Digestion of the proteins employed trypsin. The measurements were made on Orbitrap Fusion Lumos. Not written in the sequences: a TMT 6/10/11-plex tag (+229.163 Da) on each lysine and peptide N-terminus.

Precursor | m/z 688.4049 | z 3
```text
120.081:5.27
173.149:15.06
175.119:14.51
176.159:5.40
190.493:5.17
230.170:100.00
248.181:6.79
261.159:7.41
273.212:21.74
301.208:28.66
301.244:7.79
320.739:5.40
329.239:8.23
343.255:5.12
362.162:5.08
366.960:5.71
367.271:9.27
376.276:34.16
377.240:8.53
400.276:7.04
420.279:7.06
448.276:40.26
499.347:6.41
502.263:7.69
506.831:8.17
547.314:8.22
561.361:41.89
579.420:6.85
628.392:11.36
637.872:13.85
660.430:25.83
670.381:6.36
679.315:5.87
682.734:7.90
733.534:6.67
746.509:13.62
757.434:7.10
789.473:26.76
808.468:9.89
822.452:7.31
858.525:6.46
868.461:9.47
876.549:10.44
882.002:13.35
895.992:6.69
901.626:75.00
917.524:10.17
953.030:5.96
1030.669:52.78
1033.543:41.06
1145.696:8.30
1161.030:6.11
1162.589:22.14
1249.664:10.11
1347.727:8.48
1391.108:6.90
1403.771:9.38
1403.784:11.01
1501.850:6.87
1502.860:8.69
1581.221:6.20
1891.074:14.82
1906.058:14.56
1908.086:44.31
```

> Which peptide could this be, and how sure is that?
AFLVEEDEPAKK
Assignment confidence: near certain

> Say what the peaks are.
- cleaved tag, 230.170
- y4, 901.626
- y5, 1030.669
- b3, 561.361
- b7, 1033.543
- b2, 448.276
- y1, 376.276
- b1, 301.208
- b5, 789.473
- b4, 660.430
- b8, 1162.589
- a1, 273.212
- y7 2+, 637.872
- y11 2+, 882.002
- y8, 1403.784
- y10 2+, 808.468
- y2 2+, 367.271
- y9, 1502.860
- y6, 1145.696
- y5-H2O 2+, 506.831
- precursor-NH3 3+, 682.734
- int(FL), 261.159
- a2, 420.279
- y2, 733.534
- Imm-F, 120.081